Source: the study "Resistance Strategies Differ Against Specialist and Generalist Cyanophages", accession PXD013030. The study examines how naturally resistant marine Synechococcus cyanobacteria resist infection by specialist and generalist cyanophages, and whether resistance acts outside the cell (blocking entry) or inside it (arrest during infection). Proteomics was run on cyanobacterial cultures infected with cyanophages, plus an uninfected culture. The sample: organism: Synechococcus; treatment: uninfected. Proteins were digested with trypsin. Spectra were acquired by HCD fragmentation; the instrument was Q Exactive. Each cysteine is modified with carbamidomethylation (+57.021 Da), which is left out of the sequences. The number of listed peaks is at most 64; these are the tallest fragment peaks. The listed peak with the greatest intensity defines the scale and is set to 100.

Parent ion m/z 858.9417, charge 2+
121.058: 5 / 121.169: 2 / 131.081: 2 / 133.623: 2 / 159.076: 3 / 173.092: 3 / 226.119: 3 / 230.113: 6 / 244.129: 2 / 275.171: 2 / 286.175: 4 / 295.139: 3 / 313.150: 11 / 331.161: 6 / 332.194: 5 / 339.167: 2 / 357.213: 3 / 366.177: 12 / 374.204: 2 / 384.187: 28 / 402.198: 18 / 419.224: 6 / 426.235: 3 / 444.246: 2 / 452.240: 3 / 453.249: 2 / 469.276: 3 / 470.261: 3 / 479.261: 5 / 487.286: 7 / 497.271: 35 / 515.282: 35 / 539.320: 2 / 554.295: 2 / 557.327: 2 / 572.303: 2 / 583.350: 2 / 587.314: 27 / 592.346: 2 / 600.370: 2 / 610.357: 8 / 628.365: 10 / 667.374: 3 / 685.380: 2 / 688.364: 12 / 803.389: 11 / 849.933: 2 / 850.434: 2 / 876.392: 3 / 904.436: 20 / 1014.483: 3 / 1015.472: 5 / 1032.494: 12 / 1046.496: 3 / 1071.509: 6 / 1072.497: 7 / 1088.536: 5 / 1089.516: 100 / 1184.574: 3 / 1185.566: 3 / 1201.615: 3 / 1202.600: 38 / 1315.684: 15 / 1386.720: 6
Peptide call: SAATALIGQTN[Deamidated]TPASGGAK
Match confidence: confident
Other contenders: none found
Mods: deamidation on N11; Formula: C71H121N21O28; Theoretical neutral mass: 1715.8690 Da; Precursor mass error: -0.1 ppm; Order not shown by the fragments: S1-A2, P13-A14, G17-K19
Labelled peaks: 131.081 is a(2), 159.076 is b(2), 173.092 is int(AT), 226.119 is int(AAT-H2O), 230.113 is b(3), 244.129 is int(AAT), 275.171 is y(3), 286.175 is int(TAL), 313.150 is b(4)-H2O, 331.161 is b(4), 332.194 is y(4), 357.213 is int(ATAL), 374.204 is a(5), 384.187 is b(5)-H2O, 402.198 is b(5), 419.224 is y(5), 487.286 is a(6), 497.271 is b(6)-H2O, 515.282 is b(6), 587.314 is y(7), 600.370 is a(7), 610.357 is b(7)-H2O, 628.365 is b(7), 667.374 is b(8)-H2O, 685.380 is b(8), 688.364 is y(8), 803.389 is y(9), 849.933 is precursor-H2O++, 850.434 is precursor-NH3++, 904.436 is y(10), 1014.483 is y(11)-H2O, 1015.472 is y(11)-NH3, 1032.494 is y(11), 1071.509 is y(12)-H2O, 1072.497 is y(12)-NH3, 1089.516 is y(12), 1185.566 is y(13)-NH3, 1202.600 is y(13), 1315.684 is y(14), 1386.720 is y(15)